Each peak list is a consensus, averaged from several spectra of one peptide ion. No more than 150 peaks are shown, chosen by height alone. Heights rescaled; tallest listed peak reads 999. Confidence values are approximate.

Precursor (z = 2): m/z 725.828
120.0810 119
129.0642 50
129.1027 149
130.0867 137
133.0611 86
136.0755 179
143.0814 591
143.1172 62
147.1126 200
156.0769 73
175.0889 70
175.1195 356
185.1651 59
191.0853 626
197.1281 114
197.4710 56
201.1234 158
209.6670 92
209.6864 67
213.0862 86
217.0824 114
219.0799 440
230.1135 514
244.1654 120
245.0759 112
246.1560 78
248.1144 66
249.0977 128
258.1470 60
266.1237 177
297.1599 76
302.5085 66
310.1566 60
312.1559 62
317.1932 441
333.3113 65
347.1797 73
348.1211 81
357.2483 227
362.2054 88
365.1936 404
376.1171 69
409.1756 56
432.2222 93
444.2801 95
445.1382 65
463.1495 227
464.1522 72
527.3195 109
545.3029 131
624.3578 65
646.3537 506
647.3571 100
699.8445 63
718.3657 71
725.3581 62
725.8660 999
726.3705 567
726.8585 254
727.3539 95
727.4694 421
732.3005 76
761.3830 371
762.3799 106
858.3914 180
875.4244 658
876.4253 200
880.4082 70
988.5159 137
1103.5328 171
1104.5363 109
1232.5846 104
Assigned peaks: 175.1195: y1; 246.1560: y2; 317.1932: y3; 432.2222: y4; 545.3029: y5; 646.3537: y6; 761.3830: y7; 875.4244: y8; 988.5159: y9; 1103.5328: y10; 1232.5846: y11; 219.0799: b2; 348.1211: b3; 463.1495: b4; 858.3914: y8-NH3; 445.1382: b4-H2O; 191.0853: a2; 143.0814: internal AA; 217.0824: internal N[Deamidated]T; 245.0759: internal ED; 376.1171: internal MED; 464.1522: b4 13C; 647.3571: y6 13C; 762.3799: y7 13C; 876.4253: y8 13C; 1104.5363: y10 13C
Possible identities: {"SMEDINN[Deamidated]TIDAAR": "secure, 98%"}
Formula: C57H95N17O25S; Explained intensity: 47%; Backbone bonds with an ion: 11 of 12; From protein: Glutamate-1-semialdehyde 2,1-aminomutase (hemL, P23893); Residues: 408-420; Organism: Escherichia coli; Order not fixed by the main ion series: S1-M2

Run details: Organism of origin: Escherichia coli. Fragmented using HCD.